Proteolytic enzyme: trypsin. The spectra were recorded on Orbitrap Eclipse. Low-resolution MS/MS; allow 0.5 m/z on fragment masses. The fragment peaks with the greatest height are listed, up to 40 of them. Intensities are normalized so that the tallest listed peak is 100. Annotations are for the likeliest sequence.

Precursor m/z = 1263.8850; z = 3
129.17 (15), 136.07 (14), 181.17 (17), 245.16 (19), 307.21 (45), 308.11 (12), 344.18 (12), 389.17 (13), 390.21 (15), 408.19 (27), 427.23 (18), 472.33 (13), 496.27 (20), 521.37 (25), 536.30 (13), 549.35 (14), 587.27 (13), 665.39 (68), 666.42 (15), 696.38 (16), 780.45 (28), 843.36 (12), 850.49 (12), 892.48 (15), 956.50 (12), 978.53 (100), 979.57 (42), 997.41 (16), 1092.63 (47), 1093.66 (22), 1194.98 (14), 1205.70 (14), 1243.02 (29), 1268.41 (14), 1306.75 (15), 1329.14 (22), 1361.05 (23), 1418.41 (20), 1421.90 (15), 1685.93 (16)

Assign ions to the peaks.
129.17: y1-18, 136.07: imm Y, 245.16: b2, 307.21: y2, 390.21: b3-18, 408.19: b3, 521.37: y4, 536.30: b4, 665.39: y6, 666.42: y6 M+1, 696.38: b5, 780.45: y7, 843.36: b6, 956.50: b7, 978.53: y9, 979.57: y9 M+1, 1092.63: y10, 1093.66: y10 M+1, 1194.98: y22^2, 1205.70: y11, 1268.41: y23^2, 1306.75: y12, 1361.05: y25^2, 1421.90: y13, 1685.93: y15 or b30^2

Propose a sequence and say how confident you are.
M[Oxidation]PYQC[Carbamidomethyl]FINGQFTDADDGKTYDTINPTDGSTIC[Carbamidomethyl]K - 99%

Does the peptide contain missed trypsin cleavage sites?
The chain stayed uncut after K18, which makes 1.